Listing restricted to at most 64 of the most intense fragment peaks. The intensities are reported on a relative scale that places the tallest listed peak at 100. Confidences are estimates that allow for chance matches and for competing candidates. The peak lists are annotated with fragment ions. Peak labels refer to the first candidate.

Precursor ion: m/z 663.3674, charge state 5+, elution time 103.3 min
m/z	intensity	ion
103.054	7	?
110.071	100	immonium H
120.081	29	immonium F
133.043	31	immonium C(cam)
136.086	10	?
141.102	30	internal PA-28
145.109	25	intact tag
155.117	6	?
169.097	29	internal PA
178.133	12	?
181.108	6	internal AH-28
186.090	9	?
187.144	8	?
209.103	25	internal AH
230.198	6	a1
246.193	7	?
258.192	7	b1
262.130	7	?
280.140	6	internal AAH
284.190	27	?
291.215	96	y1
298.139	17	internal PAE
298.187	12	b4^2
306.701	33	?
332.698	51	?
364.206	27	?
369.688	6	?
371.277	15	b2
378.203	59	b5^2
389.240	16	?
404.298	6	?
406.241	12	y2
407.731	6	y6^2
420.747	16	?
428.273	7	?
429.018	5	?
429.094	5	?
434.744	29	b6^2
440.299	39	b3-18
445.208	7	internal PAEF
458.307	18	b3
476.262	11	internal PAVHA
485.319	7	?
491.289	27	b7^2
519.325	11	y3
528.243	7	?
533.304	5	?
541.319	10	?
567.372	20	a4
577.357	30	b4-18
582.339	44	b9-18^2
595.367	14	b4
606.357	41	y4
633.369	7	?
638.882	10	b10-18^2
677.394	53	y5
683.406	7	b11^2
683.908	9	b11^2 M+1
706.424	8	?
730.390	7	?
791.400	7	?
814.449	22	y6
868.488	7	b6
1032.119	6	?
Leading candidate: [iTRAQ4plex]-LLSHC[Carbamidomethyl]LLVTLAAHLPAEFTPAVHASLDK[iTRAQ4plex]
P(correct): 99%
Other possibilities: none found
Chemical formula: C146[13C]6H246N38[15N]2O40S | Calculated mass: 3311.8308 Da | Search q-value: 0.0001 | Protein: Hemoglobin subunit alpha (HBA1, P69905) | Residues: 101-128 | Taxon: Homo sapiens | Neutral mass: 3311.801 Da

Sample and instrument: Sample species: Homo sapiens. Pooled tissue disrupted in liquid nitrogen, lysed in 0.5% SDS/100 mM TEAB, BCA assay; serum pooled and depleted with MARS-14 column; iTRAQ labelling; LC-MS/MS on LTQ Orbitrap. The protein sample was treated with trypsin for digestion. Fragment spectra were generated by HCD and measured on LTQ Orbitrap.